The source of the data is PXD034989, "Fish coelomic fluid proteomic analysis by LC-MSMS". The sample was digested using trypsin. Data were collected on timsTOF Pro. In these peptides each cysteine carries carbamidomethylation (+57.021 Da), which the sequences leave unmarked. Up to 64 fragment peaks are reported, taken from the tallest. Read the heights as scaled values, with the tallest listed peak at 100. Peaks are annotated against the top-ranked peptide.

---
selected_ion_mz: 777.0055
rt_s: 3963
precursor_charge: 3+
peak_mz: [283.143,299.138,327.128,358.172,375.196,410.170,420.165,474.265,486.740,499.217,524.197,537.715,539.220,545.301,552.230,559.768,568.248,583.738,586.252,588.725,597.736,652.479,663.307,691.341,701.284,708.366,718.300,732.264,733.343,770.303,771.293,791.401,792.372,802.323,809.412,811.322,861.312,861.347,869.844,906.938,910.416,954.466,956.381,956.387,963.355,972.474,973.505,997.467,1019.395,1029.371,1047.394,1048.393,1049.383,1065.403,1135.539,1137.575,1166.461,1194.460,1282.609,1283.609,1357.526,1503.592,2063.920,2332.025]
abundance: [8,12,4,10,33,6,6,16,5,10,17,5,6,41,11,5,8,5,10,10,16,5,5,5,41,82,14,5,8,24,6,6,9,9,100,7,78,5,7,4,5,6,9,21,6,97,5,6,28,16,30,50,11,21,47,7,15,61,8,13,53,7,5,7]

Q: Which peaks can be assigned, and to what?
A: 375.196 y3 +NNK, 474.265 y4 +V, 545.301 y5 +A, 708.366 y6 +Y, 809.412 y7 +T, 972.474 y8 +Y, 486.740 y8++, 1135.539 y9 +Y, 1282.609 y10 +F, 586.252 b5, 701.284 b6 +D, 861.312 b7 +C, 1047.394 b8 +W, 524.197 b8++, 1194.460 b9 +F, 597.736 b9++, 1357.526 b10 +Y, 811.322 b12++ +YT, 358.172 y3-NH3, 691.341 y6-NH3, 791.401 y7-H2O, 954.466 y8-H2O, 559.768 y9-NH3++, 568.248 b5-H2O, 1029.371 b8-H2O, 588.725 b9-H2O++, 802.323 b12-H2O++, 1019.395 a8, 1166.461 a9, 499.217 internal YTYA

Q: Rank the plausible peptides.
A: ERDANDCWFYYTYAVNNK
Certainty: 0.99

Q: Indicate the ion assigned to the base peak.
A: The ion observed at m/z 809.412 is y7. It represents the last 7 residues (TYAVNNK), charge 1+.

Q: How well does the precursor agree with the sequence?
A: Computed m/z 777.0041, giving +1.8 ppm error.

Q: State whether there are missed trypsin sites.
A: 1, C-terminal to R2.